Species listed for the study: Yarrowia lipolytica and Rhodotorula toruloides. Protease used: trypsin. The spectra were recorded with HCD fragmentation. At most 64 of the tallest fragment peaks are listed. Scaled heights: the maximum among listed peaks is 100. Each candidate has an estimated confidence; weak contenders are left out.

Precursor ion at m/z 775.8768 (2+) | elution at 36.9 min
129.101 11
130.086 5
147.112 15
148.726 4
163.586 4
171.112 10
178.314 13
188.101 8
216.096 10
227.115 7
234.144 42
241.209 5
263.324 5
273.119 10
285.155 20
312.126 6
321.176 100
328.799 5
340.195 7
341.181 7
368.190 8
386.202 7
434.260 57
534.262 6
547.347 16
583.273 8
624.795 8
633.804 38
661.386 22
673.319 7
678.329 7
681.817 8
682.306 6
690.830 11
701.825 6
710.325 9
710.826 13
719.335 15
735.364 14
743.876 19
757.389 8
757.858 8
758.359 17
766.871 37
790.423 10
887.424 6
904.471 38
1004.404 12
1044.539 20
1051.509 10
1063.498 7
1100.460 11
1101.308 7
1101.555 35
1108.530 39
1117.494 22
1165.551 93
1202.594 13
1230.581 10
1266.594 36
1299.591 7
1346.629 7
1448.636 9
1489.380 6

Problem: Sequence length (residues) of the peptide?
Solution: 15 residues.

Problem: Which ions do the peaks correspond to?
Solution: 321.176 y3, 1165.551 y11, 434.260 y4, 234.144 y2, 1108.530 y10, 904.471 y8, 633.804 y12^2, 766.871 prec-H2O^2, 1266.594 y12, 1101.555 y11-CH4SO, 1117.494 b11, 661.386 y6, 285.155 b3, 743.876 prec-CH4SO^2, 547.347 y5, 147.112 y1, 719.335 y14^2, 1202.594 y12-CH4SO, 710.826 y14-NH3^2, 1004.404 b10, 1100.460 b11-NH3, 690.830 y13^2, 129.101 y1-H2O, 171.112 b2, 790.423 y7, 273.119 internal-GNT, 216.096 internal-NT, 1230.581 b12, 1051.509 y9, 710.325 y14-H2O^2, 624.795 y12-H2O^2, 681.817 y13-H2O^2, 188.101 internal-NT-CO, 368.190 b4-H2O, 583.273 y11^2, 1299.591 b13-H2O, 386.202 b4, 682.306 y13-NH3^2, 130.086 y1-NH3

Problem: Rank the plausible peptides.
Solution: IGNTGGM(+15.99)NENILSSK
ID confidence: 99%